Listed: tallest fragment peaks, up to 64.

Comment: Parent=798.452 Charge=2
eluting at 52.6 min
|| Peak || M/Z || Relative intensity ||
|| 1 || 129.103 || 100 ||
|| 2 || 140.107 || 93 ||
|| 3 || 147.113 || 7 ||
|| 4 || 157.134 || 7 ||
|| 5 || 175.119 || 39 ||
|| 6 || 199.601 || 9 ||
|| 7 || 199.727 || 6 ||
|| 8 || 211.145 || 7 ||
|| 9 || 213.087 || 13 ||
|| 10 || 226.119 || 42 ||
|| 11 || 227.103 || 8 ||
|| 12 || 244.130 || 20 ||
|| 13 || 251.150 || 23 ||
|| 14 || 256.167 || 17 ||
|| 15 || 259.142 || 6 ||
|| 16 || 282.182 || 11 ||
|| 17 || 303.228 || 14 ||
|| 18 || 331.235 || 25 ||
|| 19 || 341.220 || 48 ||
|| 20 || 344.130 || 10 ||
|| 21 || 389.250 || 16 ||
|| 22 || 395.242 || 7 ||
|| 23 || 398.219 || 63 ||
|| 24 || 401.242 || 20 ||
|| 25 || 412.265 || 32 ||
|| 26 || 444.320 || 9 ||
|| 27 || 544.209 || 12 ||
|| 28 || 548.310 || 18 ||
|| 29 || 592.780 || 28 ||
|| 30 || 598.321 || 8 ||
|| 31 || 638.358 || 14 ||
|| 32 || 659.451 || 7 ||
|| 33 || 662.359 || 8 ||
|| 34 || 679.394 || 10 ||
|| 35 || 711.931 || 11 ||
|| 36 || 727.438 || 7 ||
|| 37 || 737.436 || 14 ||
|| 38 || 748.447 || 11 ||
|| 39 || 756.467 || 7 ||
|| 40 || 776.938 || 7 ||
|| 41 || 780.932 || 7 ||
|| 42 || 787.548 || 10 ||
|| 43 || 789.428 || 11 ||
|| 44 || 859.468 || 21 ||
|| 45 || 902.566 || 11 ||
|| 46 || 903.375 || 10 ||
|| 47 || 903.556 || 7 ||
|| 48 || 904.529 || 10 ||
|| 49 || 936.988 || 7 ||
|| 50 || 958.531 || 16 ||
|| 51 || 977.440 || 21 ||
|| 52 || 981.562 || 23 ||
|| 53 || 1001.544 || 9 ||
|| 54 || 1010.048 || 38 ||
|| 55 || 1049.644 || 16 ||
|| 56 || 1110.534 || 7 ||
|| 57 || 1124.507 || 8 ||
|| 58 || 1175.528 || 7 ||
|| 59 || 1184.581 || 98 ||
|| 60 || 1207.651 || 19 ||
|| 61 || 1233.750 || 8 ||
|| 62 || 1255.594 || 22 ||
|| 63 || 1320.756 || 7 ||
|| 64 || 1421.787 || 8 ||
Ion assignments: 175.12 = y1; 256.17 = b2; 259.14 = y2-NH3; 389.25 = y3; 395.24 = b3-NH3; 412.27 = b3; 598.32 = y5-NH3; 638.36 = b5; 662.36 = y11-NH3++; 737.44 = b6; 859.47 = y7; 958.53 = y8; 981.56 = b8; 1207.65 = b10; 1320.76 = b11; 1421.79 = b12
ID: AK(+56.03)RPEVPFPEITR
Reliability: fairly high, 90%
Not ruled out: none
Mods: propionylation on K2 | Formula: C73H118N20O20 | Calculated monoisotopic mass: 1594.8831 Da | Backbone bonds with an ion: 8 of 12 | Order not fixed by the main ion series: A1-K2, P4-E5, P7-F8, P9-E10

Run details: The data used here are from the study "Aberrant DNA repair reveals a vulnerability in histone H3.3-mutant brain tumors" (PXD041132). Sample origin: Homo sapiens. The sample: strain: U2OS; material: cells (histone gel bands from total extract). Proteolysis: trypsin. Fragment spectra were generated by HCD and measured on Q Exactive HF.